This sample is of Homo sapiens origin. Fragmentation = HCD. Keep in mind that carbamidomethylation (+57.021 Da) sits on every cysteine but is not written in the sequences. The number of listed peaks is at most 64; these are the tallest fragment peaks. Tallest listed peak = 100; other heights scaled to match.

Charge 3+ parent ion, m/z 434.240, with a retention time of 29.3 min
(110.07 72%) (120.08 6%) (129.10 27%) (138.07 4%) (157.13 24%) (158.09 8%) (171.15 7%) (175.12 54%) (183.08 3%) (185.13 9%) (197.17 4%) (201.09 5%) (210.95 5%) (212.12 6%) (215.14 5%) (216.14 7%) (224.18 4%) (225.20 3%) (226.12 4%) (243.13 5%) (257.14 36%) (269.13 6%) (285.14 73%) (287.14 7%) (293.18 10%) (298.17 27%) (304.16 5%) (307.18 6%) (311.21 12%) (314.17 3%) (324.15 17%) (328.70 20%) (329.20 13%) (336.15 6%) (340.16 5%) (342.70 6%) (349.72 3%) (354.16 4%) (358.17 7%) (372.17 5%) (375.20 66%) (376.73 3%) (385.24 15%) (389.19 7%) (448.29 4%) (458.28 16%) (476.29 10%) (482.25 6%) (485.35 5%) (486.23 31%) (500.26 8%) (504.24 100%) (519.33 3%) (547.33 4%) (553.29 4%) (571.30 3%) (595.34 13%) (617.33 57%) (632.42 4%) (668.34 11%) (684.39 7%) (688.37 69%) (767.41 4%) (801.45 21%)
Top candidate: IQ(deam)EKLAIEAER
Confidence: good, 90%
Formula: C56H97N15O20 | Monoisotopic mass: 1299.7034 Da | Explained intensity: 48% | Source protein: Coiled-coil domain-containing protein 50 (CCDC50, Q8IVM0) | Location: 91-101 | Species: Homo sapiens | Precursor neutral mass: 1299.698 Da
Peak annotations: 157.13: LA-CO internal | 158.09: y1-NH3 | 175.12: y1 | 183.08: EA-H2O internal | 185.13: LA internal | 201.09: EA internal | 215.14: a2 | 243.13: b2 | 287.14: y2-NH3 | 304.16: y2 | 314.17: AIE internal | 342.70: b6^2+ | 358.17: y3-NH3 | 375.20: y3 | 486.23: y4-H2O | 504.24: y4 | 617.33: y5 | 688.37: y6 | 801.45: y7